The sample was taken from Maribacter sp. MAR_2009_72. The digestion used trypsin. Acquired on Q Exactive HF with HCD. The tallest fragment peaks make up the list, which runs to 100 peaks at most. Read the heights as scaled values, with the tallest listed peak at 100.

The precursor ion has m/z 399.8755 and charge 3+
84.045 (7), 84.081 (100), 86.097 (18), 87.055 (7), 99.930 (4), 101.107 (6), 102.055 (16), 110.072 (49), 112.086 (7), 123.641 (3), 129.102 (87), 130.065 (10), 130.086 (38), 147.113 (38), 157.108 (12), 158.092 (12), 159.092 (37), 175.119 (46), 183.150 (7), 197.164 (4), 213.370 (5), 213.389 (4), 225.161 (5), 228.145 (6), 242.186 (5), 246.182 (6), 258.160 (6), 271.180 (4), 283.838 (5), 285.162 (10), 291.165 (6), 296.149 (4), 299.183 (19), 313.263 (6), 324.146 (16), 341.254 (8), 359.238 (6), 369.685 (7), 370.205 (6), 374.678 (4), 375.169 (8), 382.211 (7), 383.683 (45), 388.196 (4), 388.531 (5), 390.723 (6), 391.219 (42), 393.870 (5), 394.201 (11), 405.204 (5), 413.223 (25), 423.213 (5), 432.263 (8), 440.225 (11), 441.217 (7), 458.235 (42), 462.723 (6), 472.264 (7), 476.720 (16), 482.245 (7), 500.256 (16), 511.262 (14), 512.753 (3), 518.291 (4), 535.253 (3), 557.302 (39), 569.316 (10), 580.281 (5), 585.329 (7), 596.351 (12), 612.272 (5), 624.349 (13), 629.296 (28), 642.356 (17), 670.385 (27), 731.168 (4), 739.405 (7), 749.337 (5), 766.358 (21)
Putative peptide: RAANSEHWVK
Assignment confidence: 99%
Mods: none
Calculated mass: 1196.6051 Da
Precursor error: -0.3 ppm
Bonds covered: 8 of 9
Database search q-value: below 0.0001
Neutral mass: 1196.605 Da
Peak annotations: y(1) +K (147.113), y(2) +V (246.182), y(3) +W (432.263), y(4) +H (569.316), y(4)^2 (285.162), b(2) +RA (228.145), b(3) +A (299.183), b(4) +N (413.223), b(5) +S (500.256), b(6) +E (629.296), b(7) +H (766.358), b(7)^2 (383.683), b(8)^2 +W (476.720), y(1)-18 (129.102), y(1)-17 (130.086), y(7)-18^2 (441.217), y(9)-17^2 (512.753), b(5)-18 (482.245), b(6)-17 (612.272), b(7)-17 (749.337), b(7)-18^2 (374.678), b(7)-17^2 (375.169), a(5) (472.264), precursor-18^3 (393.870), precursor-17^3 (394.201), int HWV (423.213), E-18 immonium (84.045), K-17 immonium (84.081), N immonium (87.055), K immonium (101.107), E immonium (102.055), H immonium (110.072), R-17 immonium (112.086), W immonium (159.092)